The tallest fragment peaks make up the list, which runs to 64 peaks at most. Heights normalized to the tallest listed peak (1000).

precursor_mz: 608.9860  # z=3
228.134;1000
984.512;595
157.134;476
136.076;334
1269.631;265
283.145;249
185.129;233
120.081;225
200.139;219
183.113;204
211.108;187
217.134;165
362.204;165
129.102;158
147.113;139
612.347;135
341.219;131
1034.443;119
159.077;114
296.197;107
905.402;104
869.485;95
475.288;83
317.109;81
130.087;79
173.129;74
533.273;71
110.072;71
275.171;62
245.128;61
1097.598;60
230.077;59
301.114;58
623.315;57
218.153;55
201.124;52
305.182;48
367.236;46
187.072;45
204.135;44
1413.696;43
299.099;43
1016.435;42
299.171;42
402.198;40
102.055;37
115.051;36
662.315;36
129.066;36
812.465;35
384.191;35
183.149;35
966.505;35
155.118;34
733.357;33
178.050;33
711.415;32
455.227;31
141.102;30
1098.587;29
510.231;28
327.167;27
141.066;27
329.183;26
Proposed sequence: LNIAGGDSLN[Deamidated]GTVHISGAK
Chance of being right: 50%
Alternatives: LNLAGGDSLN[Deamidated]GTVHISGAK (50%)
Mass alone cannot separate the I and L versions.
Peak labels for the leading candidate:
228.134;1000 <b2>
984.512;595 <y10>
157.134;476 <internal-IA-CO>
136.076;334 <?>
1269.631;265 <?>
283.145;249 <?>
185.129;233 <internal-IA>
120.081;225 <?>
200.139;219 <a2>
183.113;204 <?>
211.108;187 <b2-NH3>
217.134;165 <?>
362.204;165 <y4>
129.102;158 <y1-H2O>
147.113;139 <y1>
612.347;135 <y6>
341.219;131 <b3>
1034.443;119 <?>
159.077;114 <internal-GT>
296.197;107 <?>
905.402;104 <?>
869.485;95 <y9>
475.288;83 <y5>
317.109;81 <internal-GGDS>
130.087;79 <y1-NH3>
173.129;74 <?>
533.273;71 <?>
110.072;71 <imm H>
275.171;62 <y3>
245.128;61 <?>
1097.598;60 <y11>
230.077;59 <internal-GGD>
301.114;58 <internal-AGGD>
623.315;57 <b7-H2O>
218.153;55 <y2>
201.124;52 <y2-NH3>
305.182;48 <?>
367.236;46 <?>
187.072;45 <?>
204.135;44 <?>
1413.696;43 <y15>
299.099;43 <?>
1016.435;42 <?>
299.171;42 <internal-NIA>
402.198;40 <?>
102.055;37 <?>
115.051;36 <internal-GG>
662.315;36 <?>
129.066;36 <internal-AG>
812.465;35 <y8>
384.191;35 <?>
183.149;35 <?>
966.505;35 <y10-H2O>
155.118;34 <?>
733.357;33 <?>
178.050;33 <?>
711.415;32 <y7>
455.227;31 <?>
141.102;30 <?>
1098.587;29 <?>
510.231;28 <?>
327.167;27 <?>
141.066;27 <internal-GT-H2O>
329.183;26 <internal-ISGA>

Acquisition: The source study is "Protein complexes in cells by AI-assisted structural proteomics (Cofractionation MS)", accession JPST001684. Sample origin: Bacillus subtilis subsp. subtilis str. 168. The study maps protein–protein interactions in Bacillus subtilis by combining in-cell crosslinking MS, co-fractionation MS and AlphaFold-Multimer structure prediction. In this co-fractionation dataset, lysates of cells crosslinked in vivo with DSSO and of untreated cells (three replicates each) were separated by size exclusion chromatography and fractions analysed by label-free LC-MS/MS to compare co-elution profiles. The sample: strain: 168. For digestion, trypsin was used. Analysis was carried out on Q Exactive.